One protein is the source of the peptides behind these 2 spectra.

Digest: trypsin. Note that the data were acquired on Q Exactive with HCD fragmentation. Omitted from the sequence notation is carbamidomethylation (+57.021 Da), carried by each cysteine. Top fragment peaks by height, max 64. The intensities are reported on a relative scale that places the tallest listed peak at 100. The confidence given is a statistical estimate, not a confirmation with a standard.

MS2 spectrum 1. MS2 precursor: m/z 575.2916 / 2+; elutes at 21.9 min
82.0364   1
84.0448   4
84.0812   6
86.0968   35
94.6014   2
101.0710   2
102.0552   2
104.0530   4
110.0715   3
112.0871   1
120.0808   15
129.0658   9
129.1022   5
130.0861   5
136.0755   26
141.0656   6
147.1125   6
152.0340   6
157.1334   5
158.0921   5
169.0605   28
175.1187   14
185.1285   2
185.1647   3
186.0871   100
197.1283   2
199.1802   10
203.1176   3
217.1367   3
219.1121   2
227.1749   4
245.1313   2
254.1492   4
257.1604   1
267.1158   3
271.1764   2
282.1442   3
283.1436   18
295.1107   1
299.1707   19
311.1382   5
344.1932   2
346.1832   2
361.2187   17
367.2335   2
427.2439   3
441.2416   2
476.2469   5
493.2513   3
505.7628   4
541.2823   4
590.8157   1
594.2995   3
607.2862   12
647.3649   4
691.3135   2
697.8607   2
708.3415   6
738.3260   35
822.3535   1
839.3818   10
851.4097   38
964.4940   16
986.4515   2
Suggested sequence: GQIIMMDSVR
P(correct): 0.99
What each peak is:
y1 175.1187
y3 361.2187
y4 476.2469
y5 607.2862
y6 738.3260
y7 851.4097
y8 964.4940
b2 186.0871
b3 299.1707
y2-NH3 257.1604
y3-NH3 344.1932
b2-NH3 169.0605
b3-NH3 282.1442
a2 158.0921
a3 271.1764
internal II-CO 199.1802
internal IM-CO 217.1367
internal II 227.1749
internal IM 245.1313
immonium Q-NH3 84.0448
immonium L/I 86.0968
immonium Q 101.0710
immonium M 104.0530
immonium R-NH3 112.0871

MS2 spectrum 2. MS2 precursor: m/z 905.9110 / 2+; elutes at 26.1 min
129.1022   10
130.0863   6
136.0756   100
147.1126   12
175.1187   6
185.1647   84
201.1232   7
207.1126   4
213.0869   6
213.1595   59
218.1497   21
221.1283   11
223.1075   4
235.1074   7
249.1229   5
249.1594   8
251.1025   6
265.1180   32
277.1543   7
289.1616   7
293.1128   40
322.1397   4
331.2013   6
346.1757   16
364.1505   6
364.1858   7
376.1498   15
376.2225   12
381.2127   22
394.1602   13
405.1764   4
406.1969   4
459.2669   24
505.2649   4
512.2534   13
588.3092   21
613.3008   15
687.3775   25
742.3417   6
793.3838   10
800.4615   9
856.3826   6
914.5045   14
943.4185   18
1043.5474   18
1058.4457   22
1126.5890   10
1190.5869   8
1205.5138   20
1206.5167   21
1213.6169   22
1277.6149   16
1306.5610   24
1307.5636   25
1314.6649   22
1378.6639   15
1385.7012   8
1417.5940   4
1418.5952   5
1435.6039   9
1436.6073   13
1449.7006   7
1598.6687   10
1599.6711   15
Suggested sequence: VIYETFDSNETMYAK
P(correct): 0.99
What each peak is:
y1 147.1126
y2 218.1497
y3 381.2127
y4 512.2534
y5 613.3008
y6 742.3417
y7 856.3826
y8 943.4185
y9 1058.4457
y10 1205.5138
y11 1306.5610
y12 1435.6039
y13 1598.6687
b2 213.1595
b3 376.2225
b4 505.2649
y1-H2O 129.1022
y1-NH3 130.0863
y2-NH3 201.1232
y3-NH3 364.1858
y12-H2O 1417.5940
a2 185.1647
internal YA-CO 207.1126
internal TF-CO 221.1283
internal YA 235.1074
internal TF 249.1229
internal IY-CO 249.1594
internal YE-CO 265.1180
internal IY 277.1543
internal YE 293.1128
internal TFD 364.1505
internal YET-H2O 376.1498
internal YET 394.1602
internal IYE 406.1969
immonium Y 136.0756
y10 13C 1206.5167
y11 13C 1307.5636
y12-H2O 13C 1418.5952
y12 13C 1436.6073
y13 13C 1599.6711

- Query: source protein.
  Extracellular solute-binding protein family 1 (Cthe_0747, A3DDF3, Acetivibrio thermocellus).

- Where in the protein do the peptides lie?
  VIYETFDSNETMYAK (60-74), GQIIMMDSVR (165-174).

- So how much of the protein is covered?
  25 out of 354 residues (7%).